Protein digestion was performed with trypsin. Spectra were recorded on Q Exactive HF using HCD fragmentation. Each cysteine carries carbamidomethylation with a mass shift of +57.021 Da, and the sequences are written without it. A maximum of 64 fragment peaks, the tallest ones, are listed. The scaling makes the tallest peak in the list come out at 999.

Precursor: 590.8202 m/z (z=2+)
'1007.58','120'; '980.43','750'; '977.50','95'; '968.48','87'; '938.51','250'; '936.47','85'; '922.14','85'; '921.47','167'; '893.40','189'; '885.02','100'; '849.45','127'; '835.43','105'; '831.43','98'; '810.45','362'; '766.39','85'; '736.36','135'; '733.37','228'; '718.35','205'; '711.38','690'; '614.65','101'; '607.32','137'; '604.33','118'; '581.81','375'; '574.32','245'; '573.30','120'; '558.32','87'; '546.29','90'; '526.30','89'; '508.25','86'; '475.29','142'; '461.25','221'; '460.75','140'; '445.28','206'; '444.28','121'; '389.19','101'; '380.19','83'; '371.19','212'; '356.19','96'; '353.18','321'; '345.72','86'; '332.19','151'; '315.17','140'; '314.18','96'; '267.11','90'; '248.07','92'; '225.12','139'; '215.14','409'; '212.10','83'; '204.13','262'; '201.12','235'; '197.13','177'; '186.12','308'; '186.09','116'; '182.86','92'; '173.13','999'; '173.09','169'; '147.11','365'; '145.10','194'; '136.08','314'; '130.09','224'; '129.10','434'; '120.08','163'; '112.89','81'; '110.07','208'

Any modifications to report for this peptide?
The answer is no.

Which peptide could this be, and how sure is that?
ELQVHEIQGK
Confidence: confident

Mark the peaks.
147.11 y1, 204.13 y2, 332.19 y3, 445.28 y4, 574.32 y5, 711.38 y6, 356.19 y6++, 810.45 y7, 938.51 y8, 526.30 y9++, 371.19 b3, 607.32 b5, 736.36 b6, 849.45 b7, 977.50 b8, 129.10 y1-H2O, 130.09 y1-NH3, 186.12 y2-H2O, 314.18 y3-H2O, 315.17 y3-NH3, 921.47 y8-NH3, 460.75 y8-H2O++, 461.25 y8-NH3++, 225.12 b2-H2O, 353.18 b3-H2O, 718.35 b6-H2O, 831.43 b7-H2O, 215.14 a2, 581.81 prec-H2O++, 186.09 internal QG, 267.11 internal HE, 380.19 internal HEI, 508.25 internal HEIQ, 110.07 immonium H

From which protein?
Protoplast secreted protein 2 (PST2, Q12335), residues 180 to 189.